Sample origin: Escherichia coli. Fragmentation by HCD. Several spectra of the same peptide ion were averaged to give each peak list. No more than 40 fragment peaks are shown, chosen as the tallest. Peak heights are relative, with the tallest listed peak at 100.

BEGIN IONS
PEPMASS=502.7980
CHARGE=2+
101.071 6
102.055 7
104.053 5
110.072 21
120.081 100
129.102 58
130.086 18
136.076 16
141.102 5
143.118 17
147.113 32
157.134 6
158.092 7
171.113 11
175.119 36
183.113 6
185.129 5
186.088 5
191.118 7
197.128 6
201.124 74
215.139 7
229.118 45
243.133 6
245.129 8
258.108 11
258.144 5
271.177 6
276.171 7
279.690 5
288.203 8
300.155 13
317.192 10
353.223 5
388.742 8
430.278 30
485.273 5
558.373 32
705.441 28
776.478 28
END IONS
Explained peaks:
m/z 175.119: y1 +R
m/z 317.192: y3 +AA
m/z 430.278: y4 +L
m/z 558.373: y5 +K
m/z 279.690: y5 2+
m/z 705.441: y6 +F
m/z 353.223: y6 2+
m/z 776.478: y7 +A
m/z 388.742: y7 2+
m/z 229.118: b2 +DL
m/z 300.155: b3 +A
m/z 158.092: y1-NH3
m/z 271.177: y5-NH3 2+
m/z 201.124: a2
m/z 157.134: LA-CO internal
m/z 185.129: LA internal
m/z 276.171: FK internal
m/z 120.081: F immonium
Peptide candidates: {"DLAFKLAAR": 0.99}
Mods: none
Theoretical neutral mass: 1003.5815 Da
Explained intensity: 62%
Bonds covered: 6 of 8